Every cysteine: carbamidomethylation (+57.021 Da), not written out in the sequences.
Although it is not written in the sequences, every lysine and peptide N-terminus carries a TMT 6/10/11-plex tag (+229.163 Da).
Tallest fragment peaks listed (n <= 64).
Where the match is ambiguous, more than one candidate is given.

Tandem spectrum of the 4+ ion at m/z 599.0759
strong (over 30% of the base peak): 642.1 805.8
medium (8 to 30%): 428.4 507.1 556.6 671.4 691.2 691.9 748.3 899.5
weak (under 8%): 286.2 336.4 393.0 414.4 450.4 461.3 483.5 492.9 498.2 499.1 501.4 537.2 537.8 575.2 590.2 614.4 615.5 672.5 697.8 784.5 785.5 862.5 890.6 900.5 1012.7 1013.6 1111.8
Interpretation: ALSLGLDIVPCIGEHREER
Match confidence: 0.99
Close rivals: n/a
Mods: only the fixed ones
Molecular formula: C100[13C]4H174N29[15N]O32S
Protein: Triosephosphate isomerase (TPI, A0SNX0)
Protein's organism: Paratrimastix pyriformis
Peak assignments: y10 2+ (642.1), y11 2+ (691.2), y11 3+ (461.3), y12 2+ (748.3), y12 3+ (499.1), y13 2+ (805.8), y14 3+ (575.2), b3 (501.4), b4 (614.4), b5 (671.4), b6 (784.5), b6 2+ (393.0), b7 (899.5), b7 2+ (450.4), b8 (1012.7), b8 2+ (507.1), b9 2+ (556.6), y6 2+ or y10 3+ (428.4), b4 M+1 (615.5), b5 M+1 (672.5), b6 M+1 (785.5), b7 M+1 (900.5), b8 M+1 (1013.6)

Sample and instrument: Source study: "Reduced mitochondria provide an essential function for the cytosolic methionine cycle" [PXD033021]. Derived from Paratrimastix pyriformis. Recorded for this sample: material: cells; tmt channels: differential centrifugation subcellular fractions (LOPIT). Proteins were digested with trypsin. Fragmentation by CID; spectra measured on Orbitrap Fusion. The fragment scans are low resolution (about ±0.5 m/z).